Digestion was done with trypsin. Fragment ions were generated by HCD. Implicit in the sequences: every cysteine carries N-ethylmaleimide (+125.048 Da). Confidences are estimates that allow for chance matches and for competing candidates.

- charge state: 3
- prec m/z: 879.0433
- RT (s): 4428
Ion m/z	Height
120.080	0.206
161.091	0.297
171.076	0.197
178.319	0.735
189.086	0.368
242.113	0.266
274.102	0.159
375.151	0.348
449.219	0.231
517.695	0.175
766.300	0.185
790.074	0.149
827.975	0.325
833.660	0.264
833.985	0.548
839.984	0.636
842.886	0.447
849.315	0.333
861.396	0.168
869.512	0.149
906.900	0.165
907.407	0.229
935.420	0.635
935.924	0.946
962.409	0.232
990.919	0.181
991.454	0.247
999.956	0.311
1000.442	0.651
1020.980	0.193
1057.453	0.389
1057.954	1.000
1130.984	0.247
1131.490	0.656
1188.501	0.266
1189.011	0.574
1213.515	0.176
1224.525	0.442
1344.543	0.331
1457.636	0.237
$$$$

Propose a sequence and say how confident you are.
TSADFDEGGAGGILMNHLGCDGNMK
ID confidence: 99%

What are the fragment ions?
120.08 -> immonium F | 161.09 -> a(2) | 171.08 -> b(2)-H2O | 189.09 -> b(2) | 242.11 -> b(3)-H2O | 274.10 -> internal-SAD | 375.15 -> b(4) | 449.22 -> y(4) | 766.30 -> b(7) | 842.89 -> y(15)^2 | 849.32 -> y(7) | 906.90 -> y(17)^2 | 907.41 -> y(17)^2 iso1 | 935.42 -> y(18)^2 | 935.92 -> y(18)^2 iso1 | 962.41 -> y(8) | 999.96 -> y(19)^2 | 1057.45 -> y(20)^2 | 1130.98 -> y(21)^2 | 1131.49 -> y(21)^2 iso1 | 1188.50 -> y(22)^2 | 1189.01 -> y(22)^2 iso1 | 1213.52 -> y(10) | 1344.54 -> y(11) | 1457.64 -> y(12)

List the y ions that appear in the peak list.
y4, y7, y8, y10, y11, y12, y15, y17, y18, y19, y20, y21 and y22.

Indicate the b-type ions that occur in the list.
b2, b4 and b7.

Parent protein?
Condensin complex subunit 2 (RHTO0S_29e01090g, A0A061BI72, Rhodotorula toruloides), residues 222 to 246; it is shared, with other genes numbering 2.